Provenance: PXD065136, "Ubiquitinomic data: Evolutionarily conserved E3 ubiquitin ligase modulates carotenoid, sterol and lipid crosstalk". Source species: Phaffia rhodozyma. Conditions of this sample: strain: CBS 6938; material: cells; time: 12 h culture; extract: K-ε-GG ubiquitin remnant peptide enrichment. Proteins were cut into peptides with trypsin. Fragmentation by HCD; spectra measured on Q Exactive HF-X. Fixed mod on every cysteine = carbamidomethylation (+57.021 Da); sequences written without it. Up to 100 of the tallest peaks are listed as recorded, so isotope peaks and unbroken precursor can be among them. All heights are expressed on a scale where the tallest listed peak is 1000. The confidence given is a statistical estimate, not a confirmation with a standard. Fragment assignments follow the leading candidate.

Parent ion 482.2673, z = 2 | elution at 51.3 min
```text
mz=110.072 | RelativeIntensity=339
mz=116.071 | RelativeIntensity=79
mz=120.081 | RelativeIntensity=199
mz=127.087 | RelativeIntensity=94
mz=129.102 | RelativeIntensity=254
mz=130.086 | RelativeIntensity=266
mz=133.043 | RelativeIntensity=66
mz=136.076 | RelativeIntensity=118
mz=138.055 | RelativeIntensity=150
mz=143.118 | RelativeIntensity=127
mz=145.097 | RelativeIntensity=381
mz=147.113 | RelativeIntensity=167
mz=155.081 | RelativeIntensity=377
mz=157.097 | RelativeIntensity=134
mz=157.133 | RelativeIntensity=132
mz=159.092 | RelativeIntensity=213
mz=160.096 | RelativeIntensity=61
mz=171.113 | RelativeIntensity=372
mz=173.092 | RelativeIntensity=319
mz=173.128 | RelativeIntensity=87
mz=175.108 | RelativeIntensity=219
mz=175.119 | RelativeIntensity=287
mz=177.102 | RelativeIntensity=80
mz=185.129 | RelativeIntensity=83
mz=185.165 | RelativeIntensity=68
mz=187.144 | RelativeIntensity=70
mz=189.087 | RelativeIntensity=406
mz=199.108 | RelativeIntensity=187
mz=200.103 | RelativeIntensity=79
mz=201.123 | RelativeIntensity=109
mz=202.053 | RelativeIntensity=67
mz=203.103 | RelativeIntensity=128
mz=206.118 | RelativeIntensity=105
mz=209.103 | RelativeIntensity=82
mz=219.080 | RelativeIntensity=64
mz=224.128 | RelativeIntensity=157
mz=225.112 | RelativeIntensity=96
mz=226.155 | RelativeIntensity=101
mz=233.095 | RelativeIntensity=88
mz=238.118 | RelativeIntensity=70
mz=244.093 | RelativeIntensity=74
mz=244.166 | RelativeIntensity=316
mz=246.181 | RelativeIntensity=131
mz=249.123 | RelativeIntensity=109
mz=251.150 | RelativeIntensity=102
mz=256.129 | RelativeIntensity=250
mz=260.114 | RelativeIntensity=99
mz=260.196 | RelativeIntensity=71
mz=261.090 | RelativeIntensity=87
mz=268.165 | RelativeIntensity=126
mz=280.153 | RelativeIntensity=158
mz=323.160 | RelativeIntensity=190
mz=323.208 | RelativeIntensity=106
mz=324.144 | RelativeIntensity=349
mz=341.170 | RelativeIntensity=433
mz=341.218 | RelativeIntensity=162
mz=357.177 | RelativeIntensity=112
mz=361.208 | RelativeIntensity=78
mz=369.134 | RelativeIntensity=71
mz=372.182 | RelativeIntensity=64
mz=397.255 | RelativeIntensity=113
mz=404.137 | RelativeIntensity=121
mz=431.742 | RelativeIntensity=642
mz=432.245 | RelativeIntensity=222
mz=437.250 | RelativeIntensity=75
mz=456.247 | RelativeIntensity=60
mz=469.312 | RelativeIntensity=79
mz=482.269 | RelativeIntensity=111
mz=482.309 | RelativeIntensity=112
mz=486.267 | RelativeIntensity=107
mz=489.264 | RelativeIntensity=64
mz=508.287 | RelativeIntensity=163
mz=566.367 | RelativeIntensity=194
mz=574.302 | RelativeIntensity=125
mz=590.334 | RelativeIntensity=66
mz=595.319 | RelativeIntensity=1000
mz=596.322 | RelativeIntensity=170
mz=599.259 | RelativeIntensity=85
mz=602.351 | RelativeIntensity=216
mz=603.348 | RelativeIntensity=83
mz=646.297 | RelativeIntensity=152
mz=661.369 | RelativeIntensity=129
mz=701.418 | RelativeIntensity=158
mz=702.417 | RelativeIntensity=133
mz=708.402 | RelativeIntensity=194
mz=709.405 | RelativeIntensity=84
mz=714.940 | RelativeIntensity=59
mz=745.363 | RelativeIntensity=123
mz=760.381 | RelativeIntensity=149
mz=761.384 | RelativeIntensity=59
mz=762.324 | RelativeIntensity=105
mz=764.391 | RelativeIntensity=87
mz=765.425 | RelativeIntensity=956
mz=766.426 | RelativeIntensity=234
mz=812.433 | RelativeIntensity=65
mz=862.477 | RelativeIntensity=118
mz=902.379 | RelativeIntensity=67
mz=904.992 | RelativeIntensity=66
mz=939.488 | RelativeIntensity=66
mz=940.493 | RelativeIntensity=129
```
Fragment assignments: 175.119: y1 | 437.250: y3 | 508.287: y4 | 595.319: y5 | 708.402: y6 | 765.425: y7 | 862.477: y8 | 431.742: y8(2+) | 199.108: b2 | 256.129: b3 | 456.247: b5 | 238.118: b3-18 | 171.113: a2 | 482.269: precursor(2+) | 268.165: internal PGI | 136.076: imm(Y) | 432.245: y8(2+)+i | 596.322: y5+i | 709.405: y6+i | 766.426: y7+i
Top hit: TPGISAYVR, 0.99
Monoisotopic mass: 962.5185 Da
Explained intensity: 33%
Backbone bonds with an ion: 7 of 8
From protein: Uncharacterized conserved protein (A0A0F7SF54)
Location: 851-859
Neutral mass: 962.520 Da
Residues whose order the peaks leave open: Y7-V8